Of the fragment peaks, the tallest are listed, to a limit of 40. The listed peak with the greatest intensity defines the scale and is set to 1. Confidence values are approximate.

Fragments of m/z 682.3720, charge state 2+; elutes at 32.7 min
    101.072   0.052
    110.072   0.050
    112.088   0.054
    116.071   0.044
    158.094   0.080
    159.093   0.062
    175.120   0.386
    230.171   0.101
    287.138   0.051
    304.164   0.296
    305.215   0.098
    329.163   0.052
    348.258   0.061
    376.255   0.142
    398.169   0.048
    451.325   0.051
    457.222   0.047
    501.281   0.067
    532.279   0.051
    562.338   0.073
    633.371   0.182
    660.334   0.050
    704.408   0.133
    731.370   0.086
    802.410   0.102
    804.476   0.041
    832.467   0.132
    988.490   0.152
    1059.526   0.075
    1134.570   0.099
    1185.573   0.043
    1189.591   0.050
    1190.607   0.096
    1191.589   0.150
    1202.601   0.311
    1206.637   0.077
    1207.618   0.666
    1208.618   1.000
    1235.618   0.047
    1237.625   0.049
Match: (tmtpro)-AWAAQVEER
Confidence: 0.99
Lower-ranked matches: nothing close
Modified residues: a TMTpro tag on the N-terminus; Elemental formula: C54[13C]7H95N15[15N]2O18; Mass error: +5.7 ppm; Bonds covered: 7 of 8; Taxon: Mus musculus
Ion assignments: 175.120: y1; 304.164: y2; 532.279: y4; 660.334: y5; 731.370: y6; 802.410: y7; 988.490: y8; 376.255: b1; 562.338: b2; 633.371: b3; 704.408: b4; 832.467: b5; 158.094: y1-NH3; 287.138: y2-NH3; 348.258: a1; 804.476: a5; 329.163: WAA internal; 457.222: WAAQ internal; 101.072: Q immonium; 112.088: R-NH3 immonium; 159.093: W immonium; 305.215: whole tag

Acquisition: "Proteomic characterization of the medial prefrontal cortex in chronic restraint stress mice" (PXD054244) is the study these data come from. Species sampled: Mus musculus. Sample details: material: medial prefrontal cortex. The peptides result from digestion with trypsin. Source instrument: Orbitrap Fusion Lumos.